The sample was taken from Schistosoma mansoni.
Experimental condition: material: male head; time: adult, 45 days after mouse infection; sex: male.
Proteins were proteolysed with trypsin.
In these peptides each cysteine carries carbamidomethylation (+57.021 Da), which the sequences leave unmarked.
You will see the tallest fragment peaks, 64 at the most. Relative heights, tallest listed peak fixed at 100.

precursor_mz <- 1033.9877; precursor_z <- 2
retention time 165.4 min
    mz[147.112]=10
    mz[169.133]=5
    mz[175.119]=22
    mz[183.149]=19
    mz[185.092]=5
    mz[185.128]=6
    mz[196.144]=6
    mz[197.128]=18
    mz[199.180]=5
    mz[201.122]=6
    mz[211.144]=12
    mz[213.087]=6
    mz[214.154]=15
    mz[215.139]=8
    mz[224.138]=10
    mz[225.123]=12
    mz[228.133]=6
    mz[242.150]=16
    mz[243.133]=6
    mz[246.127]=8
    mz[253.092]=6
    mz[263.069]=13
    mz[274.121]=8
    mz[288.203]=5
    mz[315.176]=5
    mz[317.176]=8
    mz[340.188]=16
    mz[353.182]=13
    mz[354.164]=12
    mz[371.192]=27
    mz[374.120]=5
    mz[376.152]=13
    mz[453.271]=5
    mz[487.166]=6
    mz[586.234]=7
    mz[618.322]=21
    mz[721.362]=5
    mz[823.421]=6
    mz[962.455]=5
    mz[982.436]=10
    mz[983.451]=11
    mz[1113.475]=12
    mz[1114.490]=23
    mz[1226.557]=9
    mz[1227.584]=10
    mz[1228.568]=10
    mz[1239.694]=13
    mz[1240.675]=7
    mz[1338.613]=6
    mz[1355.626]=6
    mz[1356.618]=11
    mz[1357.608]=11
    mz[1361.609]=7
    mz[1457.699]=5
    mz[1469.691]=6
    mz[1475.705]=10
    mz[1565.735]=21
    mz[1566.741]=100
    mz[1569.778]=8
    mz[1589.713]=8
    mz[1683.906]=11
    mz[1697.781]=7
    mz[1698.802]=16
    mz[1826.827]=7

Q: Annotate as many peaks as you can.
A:
y1 +R 175.119
y6 721.362
y8 +CT 982.436
y9 +M 1113.475
y10 +I 1226.557
y11 +E 1355.626
y13 +PI 1565.735
b2 +QL 242.150
b3 +E 371.192
b2-H2O 224.138
b2-NH3 225.123
b3-H2O 353.182
b3-NH3 354.164
a2 214.154
internal PIE 340.188
internal PIEI 453.271

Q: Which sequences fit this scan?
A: QLEMPIEIMCTATCITR
How sure: confident, 99%

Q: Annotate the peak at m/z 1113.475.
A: The identity of the m/z 1113.475 peak is y9: the last 9 residues (MCTATCITR), charge 1+.

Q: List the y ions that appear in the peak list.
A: y1, y6, y8, y9, y10, y11 and y13.

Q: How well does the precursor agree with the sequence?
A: We calculate m/z 1033.9907, so the error is -2.9 ppm.

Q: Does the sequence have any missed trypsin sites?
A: None present.